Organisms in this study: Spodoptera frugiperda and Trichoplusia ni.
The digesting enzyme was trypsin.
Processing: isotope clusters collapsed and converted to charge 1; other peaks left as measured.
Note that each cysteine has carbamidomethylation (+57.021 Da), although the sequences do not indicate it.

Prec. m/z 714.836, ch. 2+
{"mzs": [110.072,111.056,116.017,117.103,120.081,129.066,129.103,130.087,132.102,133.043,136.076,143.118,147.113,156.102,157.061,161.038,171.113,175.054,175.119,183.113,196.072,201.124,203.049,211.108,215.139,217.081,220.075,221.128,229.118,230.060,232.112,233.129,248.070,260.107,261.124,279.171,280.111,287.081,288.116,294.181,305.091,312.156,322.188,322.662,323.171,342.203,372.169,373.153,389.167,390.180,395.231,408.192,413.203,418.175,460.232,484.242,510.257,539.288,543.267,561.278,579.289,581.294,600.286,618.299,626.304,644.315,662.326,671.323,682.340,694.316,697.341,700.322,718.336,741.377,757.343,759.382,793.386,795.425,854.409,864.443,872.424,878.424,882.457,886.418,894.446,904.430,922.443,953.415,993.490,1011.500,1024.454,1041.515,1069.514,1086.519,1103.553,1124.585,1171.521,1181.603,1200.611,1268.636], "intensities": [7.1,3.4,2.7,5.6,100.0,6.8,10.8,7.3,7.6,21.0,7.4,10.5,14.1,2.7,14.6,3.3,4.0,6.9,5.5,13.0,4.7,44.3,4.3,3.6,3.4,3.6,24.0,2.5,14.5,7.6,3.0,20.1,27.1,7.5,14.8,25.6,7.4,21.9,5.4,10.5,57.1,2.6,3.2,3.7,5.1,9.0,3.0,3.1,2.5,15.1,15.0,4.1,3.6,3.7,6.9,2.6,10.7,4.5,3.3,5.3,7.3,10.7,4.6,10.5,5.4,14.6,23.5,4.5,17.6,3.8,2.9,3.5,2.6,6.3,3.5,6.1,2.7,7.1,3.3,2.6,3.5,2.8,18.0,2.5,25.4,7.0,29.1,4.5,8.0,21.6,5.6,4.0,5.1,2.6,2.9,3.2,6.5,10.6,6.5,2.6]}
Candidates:
#1 CSGIESLTADTFK (0.99)
Modifications: only the fixed ones; Explained intensity: 54%; Bonds covered: 12 of 12; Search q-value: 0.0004; Precursor neutral mass: 1427.657 Da
Ion assignments: y1 +K (147.11), y2 +F (294.18), y3 +T (395.23), y4 +D (510.26), y5 +A (581.29), y6 +T (682.34), y7 +L (795.43), y8 +S (882.46), y9 +E (1011.50), y10 +I (1124.59), y11 +G (1181.60), y12 +S (1268.64), b2 +CS (248.07), b3 +G (305.09), b4 +I (418.18), y1-H2O (129.10), y1-NH3 (130.09), y8-H2O (864.44), y9-H2O (993.49), y12-NH3++ (626.30), b2-H2O (230.06), b3-H2O (287.08), a1 (133.04), a2 (220.08), a4 (390.18), GI-CO internal (143.12), GI internal (171.11), SL-H2O internal (183.11), SL internal (201.12), LT internal (215.14), ES internal (217.08), TADT internal (389.17), imm(F) (120.08)